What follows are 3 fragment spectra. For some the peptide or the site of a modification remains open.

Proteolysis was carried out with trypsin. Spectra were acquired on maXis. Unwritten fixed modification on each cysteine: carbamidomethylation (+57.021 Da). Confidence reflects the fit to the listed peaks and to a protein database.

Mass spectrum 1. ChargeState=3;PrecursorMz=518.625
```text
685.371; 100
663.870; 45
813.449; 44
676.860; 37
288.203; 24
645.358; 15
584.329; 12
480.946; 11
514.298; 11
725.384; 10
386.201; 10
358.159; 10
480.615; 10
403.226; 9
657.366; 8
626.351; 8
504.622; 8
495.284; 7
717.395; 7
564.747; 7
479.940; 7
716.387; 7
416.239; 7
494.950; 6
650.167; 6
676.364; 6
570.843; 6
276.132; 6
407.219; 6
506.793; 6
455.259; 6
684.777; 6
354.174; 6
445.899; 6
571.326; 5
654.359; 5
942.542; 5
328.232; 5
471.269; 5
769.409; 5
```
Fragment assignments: 288.203 is y2 | 358.159 is int(LED) | 386.201 is y3-17 | 403.226 is y3 | 407.219 is y7(2+) | 455.259 is b9(2+) | 471.269 is y8(2+) | 506.793 is y9(2+) | 645.358 is y5 | 676.364 is y12-18(2+) | 676.860 is y12-17(2+) | 685.371 is y12(2+) | 716.387 is y6 | 813.449 is y7
Best candidate: ALGEK[+43.0058]AKPALEDLR, weak, 50% or something else, weak, 50%

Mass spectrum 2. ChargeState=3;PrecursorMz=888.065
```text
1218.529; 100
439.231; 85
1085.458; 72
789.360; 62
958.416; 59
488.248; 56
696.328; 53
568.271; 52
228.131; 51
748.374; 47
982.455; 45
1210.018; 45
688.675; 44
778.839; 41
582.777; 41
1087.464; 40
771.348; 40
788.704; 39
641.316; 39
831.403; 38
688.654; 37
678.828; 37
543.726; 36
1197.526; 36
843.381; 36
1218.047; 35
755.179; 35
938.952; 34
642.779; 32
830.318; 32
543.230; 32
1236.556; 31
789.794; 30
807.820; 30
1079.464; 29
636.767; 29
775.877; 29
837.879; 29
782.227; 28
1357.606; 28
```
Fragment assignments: 228.131 is b2 | 439.231 is y3 | 488.248 is b4 | 543.230 is y8(2+) | 568.271 is y4 | 696.328 is b11(2+) | 778.839 is y11(2+) | 789.360 is b12(2+) | 831.403 is b7 | 982.455 is b15(2+) | 1079.464 is y16-17(2+) | 1085.458 is y8 | 1218.047 is y18(2+)
Best candidate: VQPYLDDFQNK[+43.0058]WQEEMETYR, very weak, 35% or something else, moderate, 65%

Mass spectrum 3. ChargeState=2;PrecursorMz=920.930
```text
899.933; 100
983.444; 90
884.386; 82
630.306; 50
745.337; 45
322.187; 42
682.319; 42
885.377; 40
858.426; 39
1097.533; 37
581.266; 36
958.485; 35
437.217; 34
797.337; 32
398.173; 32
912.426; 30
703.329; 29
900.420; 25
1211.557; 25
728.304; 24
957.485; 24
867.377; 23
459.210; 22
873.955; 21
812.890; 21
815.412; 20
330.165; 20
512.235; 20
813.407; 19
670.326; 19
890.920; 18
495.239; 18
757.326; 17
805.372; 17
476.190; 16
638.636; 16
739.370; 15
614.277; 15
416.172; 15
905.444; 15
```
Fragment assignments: 322.187 is y2 | 330.165 is b3 | 437.217 is y3 | 459.210 is b4 | 581.266 is y5 | 630.306 is b5 | 682.319 is y6 | 728.304 is b6-17 | 745.337 is b6 | 797.337 is y7 | 812.890 is y14(2+) | 858.426 is b7 | 884.386 is y8 | 912.426 is precursor-17(2+) | 957.485 is b8 | 983.444 is y9 | 1211.557 is y11
Best candidate: TDLEK[+43.0058]DIVSDTSGDFR, strong, 90%
Modifications: carbamylation on K5; Monoisotopic mass: 1839.8487 Da; Matched intensity: 53%; Backbone bonds with an ion: 12 of 15